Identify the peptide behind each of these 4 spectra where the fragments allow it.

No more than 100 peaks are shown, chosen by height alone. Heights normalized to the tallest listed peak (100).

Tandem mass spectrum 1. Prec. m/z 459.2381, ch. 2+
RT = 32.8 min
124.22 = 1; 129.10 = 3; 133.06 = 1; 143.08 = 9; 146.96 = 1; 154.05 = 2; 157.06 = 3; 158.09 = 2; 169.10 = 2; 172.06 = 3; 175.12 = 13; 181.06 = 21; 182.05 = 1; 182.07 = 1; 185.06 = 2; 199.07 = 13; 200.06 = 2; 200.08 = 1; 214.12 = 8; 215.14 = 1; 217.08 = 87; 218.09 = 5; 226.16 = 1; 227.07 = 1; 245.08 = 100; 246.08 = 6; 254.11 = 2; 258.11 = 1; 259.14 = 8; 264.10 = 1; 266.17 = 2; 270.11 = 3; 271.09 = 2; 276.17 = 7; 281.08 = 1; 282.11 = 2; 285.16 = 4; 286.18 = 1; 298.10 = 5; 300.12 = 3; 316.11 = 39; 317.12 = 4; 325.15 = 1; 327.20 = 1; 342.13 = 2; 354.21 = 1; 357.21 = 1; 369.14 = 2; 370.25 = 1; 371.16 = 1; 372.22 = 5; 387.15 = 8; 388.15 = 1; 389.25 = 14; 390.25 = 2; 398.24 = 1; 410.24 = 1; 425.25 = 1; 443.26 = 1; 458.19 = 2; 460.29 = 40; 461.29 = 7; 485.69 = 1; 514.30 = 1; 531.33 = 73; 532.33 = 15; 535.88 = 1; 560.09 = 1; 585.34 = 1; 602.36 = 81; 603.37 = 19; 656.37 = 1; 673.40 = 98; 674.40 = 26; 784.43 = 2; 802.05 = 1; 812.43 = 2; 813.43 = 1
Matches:
1. DEAAAALTR (0.99)
Specificity: one end was not made by the enzyme
Peak identities: 143.08: internal AA, 158.09: y1-NH3, 175.12: y1, 214.12: internal AAA, 215.14: internal LT, 217.08: a2, 218.09: a2 M+1, 227.07: b2-H2O, 245.08: b2, 246.08: b2 M+1, 259.14: y2-NH3, 266.17: y5(2+), 276.17: y2, 285.16: internal AAAA, 286.18: internal ALT, 298.10: b3-H2O, 316.11: b3, 317.12: b3 M+1, 327.20: internal AAAL, 357.21: internal AALT, 369.14: b4-H2O, 372.22: y3-NH3, 387.15: b4, 388.15: b4 M+1, 389.25: y3, 390.25: y3 M+1, 443.26: y4-NH3, 514.30: y5-NH3, 531.33: y5, 532.33: y5 M+1, 585.34: y6-NH3, 602.36: y6, 603.37: y6 M+1, 656.37: y7-NH3, 673.40: y7, 674.40: y7 M+1, 784.43: y8-H2O

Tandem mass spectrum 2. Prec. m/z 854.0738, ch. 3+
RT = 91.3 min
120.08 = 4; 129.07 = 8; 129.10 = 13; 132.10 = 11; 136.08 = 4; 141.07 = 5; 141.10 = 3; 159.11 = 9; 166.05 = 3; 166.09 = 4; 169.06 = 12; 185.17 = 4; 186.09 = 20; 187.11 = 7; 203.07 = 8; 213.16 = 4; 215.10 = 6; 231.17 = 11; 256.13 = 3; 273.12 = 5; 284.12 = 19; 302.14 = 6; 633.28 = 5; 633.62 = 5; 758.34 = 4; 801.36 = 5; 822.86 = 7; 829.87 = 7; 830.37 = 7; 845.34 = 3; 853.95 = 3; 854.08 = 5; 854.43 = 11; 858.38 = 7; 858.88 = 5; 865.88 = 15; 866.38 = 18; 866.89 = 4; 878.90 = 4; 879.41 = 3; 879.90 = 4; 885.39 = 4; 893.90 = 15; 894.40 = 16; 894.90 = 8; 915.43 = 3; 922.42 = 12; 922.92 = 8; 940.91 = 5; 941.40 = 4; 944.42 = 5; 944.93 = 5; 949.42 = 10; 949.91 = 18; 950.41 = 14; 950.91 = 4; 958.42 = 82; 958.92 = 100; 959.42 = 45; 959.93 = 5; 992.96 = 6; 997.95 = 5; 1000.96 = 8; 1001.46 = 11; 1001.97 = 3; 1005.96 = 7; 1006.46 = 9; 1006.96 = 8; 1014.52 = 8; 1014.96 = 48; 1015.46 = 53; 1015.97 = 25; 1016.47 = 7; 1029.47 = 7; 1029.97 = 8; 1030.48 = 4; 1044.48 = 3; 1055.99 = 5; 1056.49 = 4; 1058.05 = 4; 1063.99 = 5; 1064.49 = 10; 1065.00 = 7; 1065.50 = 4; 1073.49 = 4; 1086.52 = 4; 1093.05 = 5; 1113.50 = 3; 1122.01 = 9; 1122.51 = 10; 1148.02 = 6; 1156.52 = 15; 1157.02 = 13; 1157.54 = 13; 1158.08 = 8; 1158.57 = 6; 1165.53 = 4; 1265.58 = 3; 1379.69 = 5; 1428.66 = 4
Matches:
1. GQSGAGNNWAKGHYTEGAELVDSVL (0.99)
Specificity: one end was not made by the enzyme
Peak identities: 129.07: internal GA, 132.10: y1, 136.08: immonium Y, 159.11: internal SV-CO, 169.06: b2-NH3, 186.09: b2, 187.11: internal SV, 203.07: internal DS, 213.16: y2-H2O, 215.10: internal VD, 231.17: y2, 273.12: b3, 284.12: internal VDS-H2O, 302.14: internal VDS, 633.28: b13(2+), 829.87: b16(2+), 830.37: b16(2+) M+1, 854.08: prec(3+), 858.38: b17(2+), 858.88: b17(2+) M+1, 885.39: b18-NH3(2+), 893.90: b18(2+), 894.40: b18(2+) M+1, 894.90: b18(2+) M+2, 949.42: b19-H2O(2+), 949.91: b19-NH3(2+), 950.41: b19-NH3(2+) M+1, 950.91: b19-NH3(2+) M+2, 958.42: b19(2+), 958.92: b19(2+) M+1, 959.42: b19(2+) M+2, 959.93: b19(2+) M+3, 1005.96: b20-H2O(2+), 1006.46: b20-NH3(2+), 1006.96: b20-NH3(2+) M+1, 1014.96: b20(2+), 1015.46: b20(2+) M+1, 1015.97: b20(2+) M+2, 1016.47: b20(2+) M+3, 1055.99: b21-NH3(2+), 1056.49: b21-NH3(2+) M+1, 1064.49: b21(2+), 1122.01: b22(2+), 1122.51: b22(2+) M+1, 1156.52: b23-H2O(2+), 1157.02: b23-H2O(2+) M+1, 1165.53: b23(2+), 1265.58: b13, 1428.66: b14

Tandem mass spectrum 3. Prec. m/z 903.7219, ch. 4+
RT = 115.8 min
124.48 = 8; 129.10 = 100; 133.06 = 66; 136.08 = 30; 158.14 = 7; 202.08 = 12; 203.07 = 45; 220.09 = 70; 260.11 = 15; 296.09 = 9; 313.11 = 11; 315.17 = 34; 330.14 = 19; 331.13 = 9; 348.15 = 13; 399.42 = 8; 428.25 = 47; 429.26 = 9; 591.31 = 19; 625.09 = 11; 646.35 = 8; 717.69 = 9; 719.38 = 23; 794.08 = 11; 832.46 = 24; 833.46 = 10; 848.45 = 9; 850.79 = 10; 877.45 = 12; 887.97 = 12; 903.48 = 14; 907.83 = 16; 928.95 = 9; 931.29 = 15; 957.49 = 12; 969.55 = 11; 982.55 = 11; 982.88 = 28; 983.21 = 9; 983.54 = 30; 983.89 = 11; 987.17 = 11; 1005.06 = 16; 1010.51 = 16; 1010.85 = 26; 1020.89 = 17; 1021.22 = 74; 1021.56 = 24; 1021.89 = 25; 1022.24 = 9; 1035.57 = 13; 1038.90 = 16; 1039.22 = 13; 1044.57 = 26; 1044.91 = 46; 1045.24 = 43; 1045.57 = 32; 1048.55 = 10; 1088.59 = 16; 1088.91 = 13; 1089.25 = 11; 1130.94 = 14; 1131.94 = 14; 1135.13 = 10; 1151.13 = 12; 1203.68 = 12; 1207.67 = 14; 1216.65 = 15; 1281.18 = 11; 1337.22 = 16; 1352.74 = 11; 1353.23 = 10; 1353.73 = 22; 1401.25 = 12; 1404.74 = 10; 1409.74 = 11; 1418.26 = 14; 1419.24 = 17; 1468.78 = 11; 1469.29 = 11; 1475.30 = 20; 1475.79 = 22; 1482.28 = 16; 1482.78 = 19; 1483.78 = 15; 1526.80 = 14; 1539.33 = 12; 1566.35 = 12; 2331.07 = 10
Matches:
1. DAKIYQIYEGTSQIQRLIISREILNNAMQSN as its M+2 isotope (0.70)
2. DAKIYQIYEGTSQIQRLIISREILNN(+0.98)AMQSN as its M+1 isotope (0.10)
3. DAKIYQIYEGTSQIQRLIISREILN(+0.98)NAMQSN as its M+1 isotope (0.10)
4. something else (0.10)
Peak identities (best match): 133.06: y1, 136.08: immonium Y, 202.08: y2-H2O, 203.07: y2-NH3, 220.09: y2, 315.17: b3, 330.14: y3-H2O, 331.13: y3-NH3, 348.15: y3, 428.25: b4, 429.26: b4 M+1, 591.31: b5, 719.38: b6, 832.46: b7, 833.46: b7 M+1, 982.88: b25(3+), 983.21: b25(3+) M+1, 983.54: b25(3+) M+2, 1020.89: b26(3+), 1021.22: b26(3+) M+1, 1021.56: b26(3+) M+2, 1021.89: b26(3+) M+3, 1044.57: b27(3+), 1044.91: b27(3+) M+1, 1045.24: b27(3+) M+2, 1045.57: b27(3+) M+3, 1130.94: b29(3+), 1566.35: b27(2+)

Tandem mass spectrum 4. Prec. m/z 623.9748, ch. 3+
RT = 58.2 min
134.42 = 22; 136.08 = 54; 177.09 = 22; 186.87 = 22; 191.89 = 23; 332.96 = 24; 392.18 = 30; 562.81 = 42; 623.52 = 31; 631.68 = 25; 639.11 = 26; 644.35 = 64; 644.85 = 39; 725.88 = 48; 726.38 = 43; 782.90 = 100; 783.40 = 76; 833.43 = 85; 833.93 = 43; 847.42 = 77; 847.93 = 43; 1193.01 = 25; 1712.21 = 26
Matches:
1. DLQRERINVYYNEAS (0.90)
Specificity: one end was not made by the enzyme
Peak identities: 136.08: immonium Y, 177.09: y2, 562.81: b9(2+), 644.35: b10(2+), 644.85: b10(2+) M+1, 725.88: b11(2+), 726.38: b11(2+) M+1, 782.90: b12(2+), 783.40: b12(2+) M+1, 847.42: b13(2+), 847.93: b13(2+) M+1

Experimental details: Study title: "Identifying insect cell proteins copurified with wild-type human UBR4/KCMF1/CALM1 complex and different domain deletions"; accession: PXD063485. The origin of the sample is Trichoplusia ni. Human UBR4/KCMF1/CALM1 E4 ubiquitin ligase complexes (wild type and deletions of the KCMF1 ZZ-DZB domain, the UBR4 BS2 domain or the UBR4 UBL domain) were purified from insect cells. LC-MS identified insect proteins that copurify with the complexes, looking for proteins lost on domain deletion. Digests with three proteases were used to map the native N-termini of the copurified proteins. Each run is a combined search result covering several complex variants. Experimental condition: strain: High Five cells; material: purified recombinant human UBR4/KCMF1/CALM1 complex with copurified insect proteins; extract: HisTrap affinity and size-exclusion purification. Digestion: Asp-N. Note that the data were acquired on Orbitrap Exploris 480 with HCD fragmentation.